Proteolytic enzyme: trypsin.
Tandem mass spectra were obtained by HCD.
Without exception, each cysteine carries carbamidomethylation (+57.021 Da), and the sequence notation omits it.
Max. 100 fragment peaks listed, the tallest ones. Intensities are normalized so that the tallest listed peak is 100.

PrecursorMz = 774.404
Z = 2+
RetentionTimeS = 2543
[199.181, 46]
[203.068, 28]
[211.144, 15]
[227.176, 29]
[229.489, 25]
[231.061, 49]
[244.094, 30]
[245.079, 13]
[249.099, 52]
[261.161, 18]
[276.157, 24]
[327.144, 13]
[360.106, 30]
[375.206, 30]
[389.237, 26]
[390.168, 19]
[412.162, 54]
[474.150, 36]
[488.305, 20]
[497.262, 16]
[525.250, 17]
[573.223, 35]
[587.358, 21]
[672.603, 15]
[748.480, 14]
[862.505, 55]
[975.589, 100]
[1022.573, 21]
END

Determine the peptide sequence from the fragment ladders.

Precursor at m/z 774.404 and 2+, hence neutral mass 1546.793 Da.

Start at 19.018 (water plus a proton) and follow the y series from the C-terminus:
y2 276.157: +257.139 = tentatively E + K, or R + T, order unknown
y3 389.237: +113.080 = L/I
y4 488.305: +99.068 = V
y ion 862.505: +374.200 = residues left unassigned
y ion 975.589: +113.084 = L/I
How far from the last y ion to MH+? 572.21 = residues left unassigned

The b-ion series, read from the N-terminus, with a start of 1.007 (one proton):
b2 231.061: +230.054 = possibly D + D
b3 360.106: +129.045 = E
b4 474.150: +114.044 = N
b5 573.223: +99.073 = V

These singly charged ions give only part of the sequence: [230.054]ENVL[374.200]VL[257.139]. Read L as L or I.

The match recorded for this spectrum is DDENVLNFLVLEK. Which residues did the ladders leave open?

230.054 = DD (calculated 230.054)
374.200 = NFL (calculated 374.195)
257.139 = EK (calculated 257.138)
Whole peptide: calculated 1546.788 Da, measured 1546.793.

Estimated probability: 99%
Peak annotations: 276.157 -> y2, 389.237 -> y3, 488.305 -> y4, 862.505 -> y7, 975.589 -> y8, 231.061 -> b2, 360.106 -> b3, 474.150 -> b4, 573.223 -> b5, 203.068 -> a2, 244.094 -> internal EN, 245.079 -> internal DE, 261.161 -> internal FL, 375.206 -> internal LNF